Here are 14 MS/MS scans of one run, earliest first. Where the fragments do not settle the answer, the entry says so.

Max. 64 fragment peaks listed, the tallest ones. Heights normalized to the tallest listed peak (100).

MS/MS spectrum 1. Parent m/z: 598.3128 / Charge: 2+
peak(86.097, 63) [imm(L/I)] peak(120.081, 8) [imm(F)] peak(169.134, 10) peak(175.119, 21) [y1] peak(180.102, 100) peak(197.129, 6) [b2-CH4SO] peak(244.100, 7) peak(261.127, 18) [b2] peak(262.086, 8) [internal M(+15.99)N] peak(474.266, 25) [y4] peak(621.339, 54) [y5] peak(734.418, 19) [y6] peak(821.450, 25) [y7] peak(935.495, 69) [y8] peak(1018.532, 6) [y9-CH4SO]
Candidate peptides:
* IM(+15.99)NSIFGLER [0.99]
Chemical formula: C52H86N14O16S | Calculated mass: 1194.6067 Da | Mass error: +3.6 ppm | Explained intensity: 73% | Bonds covered: 6 of 9 | Species: Bacillus subtilis

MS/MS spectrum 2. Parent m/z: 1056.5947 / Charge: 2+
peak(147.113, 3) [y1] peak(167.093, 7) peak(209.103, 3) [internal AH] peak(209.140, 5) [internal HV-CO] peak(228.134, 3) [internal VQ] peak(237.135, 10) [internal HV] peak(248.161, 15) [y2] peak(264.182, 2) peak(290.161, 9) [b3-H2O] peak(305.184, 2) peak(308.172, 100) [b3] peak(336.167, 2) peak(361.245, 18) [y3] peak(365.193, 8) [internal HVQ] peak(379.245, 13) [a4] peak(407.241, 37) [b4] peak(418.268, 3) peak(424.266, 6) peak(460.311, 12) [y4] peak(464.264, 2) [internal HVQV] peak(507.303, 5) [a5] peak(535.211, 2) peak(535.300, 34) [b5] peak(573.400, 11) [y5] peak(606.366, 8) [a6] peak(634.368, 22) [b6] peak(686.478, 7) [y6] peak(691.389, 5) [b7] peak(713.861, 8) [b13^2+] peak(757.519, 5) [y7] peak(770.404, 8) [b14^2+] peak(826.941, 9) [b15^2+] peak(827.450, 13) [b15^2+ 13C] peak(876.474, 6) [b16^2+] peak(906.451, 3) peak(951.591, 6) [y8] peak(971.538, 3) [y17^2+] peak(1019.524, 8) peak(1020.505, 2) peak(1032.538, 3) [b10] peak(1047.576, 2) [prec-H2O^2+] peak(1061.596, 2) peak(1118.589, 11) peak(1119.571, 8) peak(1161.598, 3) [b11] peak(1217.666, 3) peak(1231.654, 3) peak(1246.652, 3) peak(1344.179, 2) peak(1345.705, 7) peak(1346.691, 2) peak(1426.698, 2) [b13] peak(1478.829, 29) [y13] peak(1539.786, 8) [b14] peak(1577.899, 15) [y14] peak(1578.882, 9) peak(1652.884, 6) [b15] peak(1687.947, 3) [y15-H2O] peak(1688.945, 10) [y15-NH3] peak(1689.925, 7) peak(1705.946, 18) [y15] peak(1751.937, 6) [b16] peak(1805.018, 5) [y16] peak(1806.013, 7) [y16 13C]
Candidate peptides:
* VAHVQVGNNLEH(+57.02)ALLVLTK [0.90]
Chemical formula: C94H158N28O27 | Calculated mass: 2111.1851 Da | Mass error: -4.9 ppm | Explained intensity: 84% | Bonds covered: 15 of 18 | Species: Bacillus subtilis

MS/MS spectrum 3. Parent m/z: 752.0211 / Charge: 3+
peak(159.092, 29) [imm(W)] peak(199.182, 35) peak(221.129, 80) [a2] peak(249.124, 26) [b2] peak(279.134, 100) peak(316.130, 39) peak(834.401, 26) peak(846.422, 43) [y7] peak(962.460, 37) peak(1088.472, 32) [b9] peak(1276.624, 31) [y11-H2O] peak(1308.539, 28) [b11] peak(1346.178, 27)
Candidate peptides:
* TFEMHEIAEYGVAAHWAYK picked at isotope +1 [0.60]
* none of these [0.40]

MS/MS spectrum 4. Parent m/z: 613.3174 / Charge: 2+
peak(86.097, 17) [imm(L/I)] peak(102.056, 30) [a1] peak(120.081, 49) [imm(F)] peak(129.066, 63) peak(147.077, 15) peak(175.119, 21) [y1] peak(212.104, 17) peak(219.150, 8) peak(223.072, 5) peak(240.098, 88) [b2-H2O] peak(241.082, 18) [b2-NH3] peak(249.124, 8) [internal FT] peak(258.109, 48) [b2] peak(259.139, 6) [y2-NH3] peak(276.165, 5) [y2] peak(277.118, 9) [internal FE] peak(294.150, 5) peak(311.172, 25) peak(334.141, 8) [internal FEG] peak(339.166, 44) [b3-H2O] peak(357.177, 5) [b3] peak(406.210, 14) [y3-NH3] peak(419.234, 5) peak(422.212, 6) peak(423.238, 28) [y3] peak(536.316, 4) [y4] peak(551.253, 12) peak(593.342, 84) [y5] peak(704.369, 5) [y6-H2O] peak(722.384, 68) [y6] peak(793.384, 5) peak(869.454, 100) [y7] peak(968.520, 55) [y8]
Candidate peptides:
* EQVFEGIFTR [0.99]
Chemical formula: C56H84N14O17 | Calculated mass: 1224.6139 Da | Mass error: +5.2 ppm | Explained intensity: 81% | Bonds covered: 8 of 9 | Species: Bacillus subtilis

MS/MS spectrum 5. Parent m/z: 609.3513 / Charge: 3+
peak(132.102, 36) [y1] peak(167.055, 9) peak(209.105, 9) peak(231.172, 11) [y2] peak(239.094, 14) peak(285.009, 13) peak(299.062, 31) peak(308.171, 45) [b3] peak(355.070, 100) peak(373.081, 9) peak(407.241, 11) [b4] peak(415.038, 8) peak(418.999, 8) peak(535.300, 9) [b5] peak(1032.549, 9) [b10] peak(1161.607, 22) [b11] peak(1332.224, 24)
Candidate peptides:
* VAHVQVGNNLEHALLVL [0.90]
Chemical formula: C82H136N24O23 | Calculated mass: 1825.0210 Da | Mass error: +6.0 ppm | Explained intensity: 39% | Bonds covered: 7 of 16 | Species: Bacillus subtilis

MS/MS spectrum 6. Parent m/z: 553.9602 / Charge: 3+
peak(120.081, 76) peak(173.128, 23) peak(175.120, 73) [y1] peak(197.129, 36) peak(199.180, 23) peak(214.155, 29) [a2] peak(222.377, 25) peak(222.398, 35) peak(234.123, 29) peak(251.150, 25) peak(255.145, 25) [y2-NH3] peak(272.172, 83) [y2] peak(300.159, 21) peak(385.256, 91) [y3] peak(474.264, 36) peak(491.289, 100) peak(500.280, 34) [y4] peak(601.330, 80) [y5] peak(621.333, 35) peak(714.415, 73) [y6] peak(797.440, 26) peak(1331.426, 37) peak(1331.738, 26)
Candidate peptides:
* QITVEEVM(+15.99)LTDIPR [0.90]
Chemical formula: C71H122N18O25S | Calculated mass: 1658.8549 Da | Mass error: +2.3 ppm | Explained intensity: 47% | Bonds covered: 6 of 13 | Species: Bacillus subtilis

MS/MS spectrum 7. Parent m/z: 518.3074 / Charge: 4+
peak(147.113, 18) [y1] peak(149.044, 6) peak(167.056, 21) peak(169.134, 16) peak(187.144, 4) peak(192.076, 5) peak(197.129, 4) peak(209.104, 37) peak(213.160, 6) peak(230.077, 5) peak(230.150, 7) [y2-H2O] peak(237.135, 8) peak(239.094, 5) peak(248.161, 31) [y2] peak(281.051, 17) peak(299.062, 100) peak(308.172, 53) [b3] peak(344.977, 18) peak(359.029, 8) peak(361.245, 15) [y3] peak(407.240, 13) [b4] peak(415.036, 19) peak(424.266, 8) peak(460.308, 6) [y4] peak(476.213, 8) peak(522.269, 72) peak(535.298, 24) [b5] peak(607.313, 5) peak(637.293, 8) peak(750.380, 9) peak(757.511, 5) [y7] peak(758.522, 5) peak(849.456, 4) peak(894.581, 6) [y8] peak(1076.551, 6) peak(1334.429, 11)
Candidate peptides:
* VAHVQIGNNLEHALLVLTK picked at isotope +1 [0.95]
Chemical formula: C93H157N27O26 | Calculated mass: 2068.1793 Da | Explained intensity: 30% | Bonds covered: 9 of 18 | Species: Bacillus subtilis

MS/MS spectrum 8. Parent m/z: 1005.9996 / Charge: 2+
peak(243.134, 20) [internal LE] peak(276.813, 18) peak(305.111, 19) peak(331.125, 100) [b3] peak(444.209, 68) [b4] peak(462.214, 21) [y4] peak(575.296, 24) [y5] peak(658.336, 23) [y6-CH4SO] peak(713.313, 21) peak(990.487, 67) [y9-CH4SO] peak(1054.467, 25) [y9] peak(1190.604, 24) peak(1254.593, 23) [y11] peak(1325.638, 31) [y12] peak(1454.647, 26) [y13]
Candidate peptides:
* SDQLLEATVGQFM(+15.99)IEADK [0.90]
Chemical formula: C86H139N21O32S | Calculated mass: 2009.9616 Da | Mass error: +11.5 ppm | Explained intensity: 84% | Bonds covered: 8 of 17 | Species: Bacillus subtilis

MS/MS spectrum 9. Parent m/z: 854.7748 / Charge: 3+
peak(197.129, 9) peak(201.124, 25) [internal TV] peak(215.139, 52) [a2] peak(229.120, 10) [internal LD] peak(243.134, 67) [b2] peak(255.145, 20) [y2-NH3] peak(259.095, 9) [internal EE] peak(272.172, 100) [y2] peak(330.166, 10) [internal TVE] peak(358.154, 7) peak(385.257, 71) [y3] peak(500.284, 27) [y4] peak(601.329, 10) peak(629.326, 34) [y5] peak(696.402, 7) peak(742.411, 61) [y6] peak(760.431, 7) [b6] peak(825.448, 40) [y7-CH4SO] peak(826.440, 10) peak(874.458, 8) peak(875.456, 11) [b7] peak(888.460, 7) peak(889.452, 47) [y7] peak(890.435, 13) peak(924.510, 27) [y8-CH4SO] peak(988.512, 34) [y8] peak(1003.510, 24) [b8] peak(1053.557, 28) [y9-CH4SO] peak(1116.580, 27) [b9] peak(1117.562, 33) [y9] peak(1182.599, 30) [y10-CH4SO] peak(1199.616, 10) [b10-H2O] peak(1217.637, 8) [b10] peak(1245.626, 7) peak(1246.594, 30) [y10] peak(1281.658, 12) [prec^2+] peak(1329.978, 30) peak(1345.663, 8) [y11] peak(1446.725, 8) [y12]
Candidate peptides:
* IEFEKLDQITVEEVM(+15.99)LT(+27.99)DIPR [0.90]
Chemical formula: C113H184N26O39S | Calculated mass: 2561.2935 Da | Mass error: +3.5 ppm | Explained intensity: 89% | Bonds covered: 15 of 20 | Species: Bacillus subtilis

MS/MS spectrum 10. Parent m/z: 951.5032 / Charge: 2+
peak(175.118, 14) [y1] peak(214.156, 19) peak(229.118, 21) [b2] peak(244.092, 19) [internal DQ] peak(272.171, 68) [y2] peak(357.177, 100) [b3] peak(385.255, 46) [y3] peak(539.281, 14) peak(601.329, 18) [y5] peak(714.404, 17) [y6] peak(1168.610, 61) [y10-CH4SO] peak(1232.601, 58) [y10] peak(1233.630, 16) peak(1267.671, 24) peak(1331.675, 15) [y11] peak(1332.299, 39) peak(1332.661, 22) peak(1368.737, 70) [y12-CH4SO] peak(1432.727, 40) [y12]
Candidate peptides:
* LDQITVE(+14.02)EVM(+15.99)LTDIPR [0.45]
* LDQITVEE(+14.02)VM(+15.99)LTDIPR [0.45]
Too few site-determining ions to place the modification firmly.
Species: Bacillus subtilis

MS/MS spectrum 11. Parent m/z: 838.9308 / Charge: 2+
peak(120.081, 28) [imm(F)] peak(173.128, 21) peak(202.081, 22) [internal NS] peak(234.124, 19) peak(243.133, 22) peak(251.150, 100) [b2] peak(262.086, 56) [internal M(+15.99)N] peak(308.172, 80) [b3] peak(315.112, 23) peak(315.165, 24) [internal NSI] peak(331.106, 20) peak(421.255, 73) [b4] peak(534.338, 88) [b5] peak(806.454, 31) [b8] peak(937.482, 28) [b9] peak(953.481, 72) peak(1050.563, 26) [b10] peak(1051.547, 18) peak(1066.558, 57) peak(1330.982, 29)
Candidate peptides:
* LHGLIGTNMIM(+15.99)NSIF [0.70]
* LHGLIGTNM(+15.99)IMNSIF [0.30]
Too few site-determining ions to place the modification firmly.
Species: Bacillus subtilis

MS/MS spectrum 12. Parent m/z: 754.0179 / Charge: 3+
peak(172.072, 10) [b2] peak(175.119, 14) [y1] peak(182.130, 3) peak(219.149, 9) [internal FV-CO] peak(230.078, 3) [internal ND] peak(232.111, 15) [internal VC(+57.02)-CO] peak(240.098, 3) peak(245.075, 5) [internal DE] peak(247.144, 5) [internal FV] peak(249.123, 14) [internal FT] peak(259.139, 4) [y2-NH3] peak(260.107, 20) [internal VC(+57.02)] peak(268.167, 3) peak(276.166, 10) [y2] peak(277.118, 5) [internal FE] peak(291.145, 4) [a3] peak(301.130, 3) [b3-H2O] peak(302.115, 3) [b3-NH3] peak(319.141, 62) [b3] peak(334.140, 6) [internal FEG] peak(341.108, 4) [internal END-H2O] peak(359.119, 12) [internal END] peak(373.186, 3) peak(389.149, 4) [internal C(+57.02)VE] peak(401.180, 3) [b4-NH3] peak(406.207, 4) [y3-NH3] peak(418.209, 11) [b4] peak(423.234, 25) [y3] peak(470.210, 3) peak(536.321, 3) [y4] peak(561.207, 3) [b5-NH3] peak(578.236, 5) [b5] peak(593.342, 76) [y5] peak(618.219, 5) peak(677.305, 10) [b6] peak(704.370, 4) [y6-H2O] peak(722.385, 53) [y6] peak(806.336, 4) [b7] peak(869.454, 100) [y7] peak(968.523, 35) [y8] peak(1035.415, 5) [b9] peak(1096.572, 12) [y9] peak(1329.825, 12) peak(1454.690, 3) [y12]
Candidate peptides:
* NGFVC(+57.02)VENDEQVFEGIFTR [0.99]
Chemical formula: C99H146N26O33S | Calculated mass: 2259.0266 Da | Mass error: +2.3 ppm | Explained intensity: 95% | Bonds covered: 16 of 18 | Species: Bacillus subtilis

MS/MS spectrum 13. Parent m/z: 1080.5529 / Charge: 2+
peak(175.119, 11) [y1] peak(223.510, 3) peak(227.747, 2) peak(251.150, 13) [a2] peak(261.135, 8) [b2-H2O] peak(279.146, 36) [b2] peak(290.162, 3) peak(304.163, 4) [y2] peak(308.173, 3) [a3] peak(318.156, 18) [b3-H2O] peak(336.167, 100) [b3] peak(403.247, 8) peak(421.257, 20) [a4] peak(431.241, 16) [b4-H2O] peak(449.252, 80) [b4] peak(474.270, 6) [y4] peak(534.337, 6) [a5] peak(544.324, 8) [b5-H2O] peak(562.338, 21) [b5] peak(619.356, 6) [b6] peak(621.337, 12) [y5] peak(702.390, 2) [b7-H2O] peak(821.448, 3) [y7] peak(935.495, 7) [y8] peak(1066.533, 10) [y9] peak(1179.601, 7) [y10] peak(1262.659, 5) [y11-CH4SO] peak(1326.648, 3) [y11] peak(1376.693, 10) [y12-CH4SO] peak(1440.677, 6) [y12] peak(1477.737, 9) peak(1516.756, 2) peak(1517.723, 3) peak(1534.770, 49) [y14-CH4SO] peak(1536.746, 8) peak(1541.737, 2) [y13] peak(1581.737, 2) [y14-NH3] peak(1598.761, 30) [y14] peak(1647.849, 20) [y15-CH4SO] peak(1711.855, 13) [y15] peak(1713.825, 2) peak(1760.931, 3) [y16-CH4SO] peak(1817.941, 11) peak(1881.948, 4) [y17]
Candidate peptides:
* (+27.99)-LHGLIGTNM(+15.99)IMNSIFGLER [0.90]
Chemical formula: C94H154N26O28S2 | Calculated mass: 2159.0867 Da | Mass error: +2.1 ppm | Explained intensity: 91% | Bonds covered: 15 of 18 | Species: Bacillus subtilis

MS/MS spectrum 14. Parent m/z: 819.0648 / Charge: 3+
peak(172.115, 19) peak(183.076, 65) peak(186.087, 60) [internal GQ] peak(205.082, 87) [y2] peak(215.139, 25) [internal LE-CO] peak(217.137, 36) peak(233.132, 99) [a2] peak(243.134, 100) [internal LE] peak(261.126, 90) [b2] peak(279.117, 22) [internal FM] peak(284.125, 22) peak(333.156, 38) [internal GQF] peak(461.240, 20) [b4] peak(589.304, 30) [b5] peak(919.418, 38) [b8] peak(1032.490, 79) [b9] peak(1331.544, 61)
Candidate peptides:
* M(+15.99)ISLQSDQLLEATVGQFMIEAD [0.90]
Chemical formula: C105H171N25O38S2 | Calculated mass: 2454.1658 Da | Mass error: +2.7 ppm | Explained intensity: 77% | Bonds covered: 6 of 21 | Species: Bacillus subtilis

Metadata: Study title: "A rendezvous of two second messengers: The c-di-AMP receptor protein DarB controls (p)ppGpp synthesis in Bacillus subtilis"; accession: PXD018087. The sample originates from Bacillus subtilis subsp. subtilis str. 168. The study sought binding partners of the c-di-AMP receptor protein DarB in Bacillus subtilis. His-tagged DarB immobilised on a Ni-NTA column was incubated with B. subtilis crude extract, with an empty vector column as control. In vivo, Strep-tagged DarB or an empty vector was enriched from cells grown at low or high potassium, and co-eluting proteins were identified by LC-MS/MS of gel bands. Pull-down eluates separated by SDS-PAGE; gel bands in-gel trypsin digested, C18 StageTip cleanup; nano-RSLC on Acclaim PepMap C18 50 cm column; Q Exactive HF or LTQ Orbitrap Velos, data-dependent top10 HCD. Sample conditions: strain: 168; material: affinity pull-down eluate; extract: SDS-PAGE gel band, in-gel trypsin digest. The proteins underwent trypsin digestion. Fragmentation | HCD.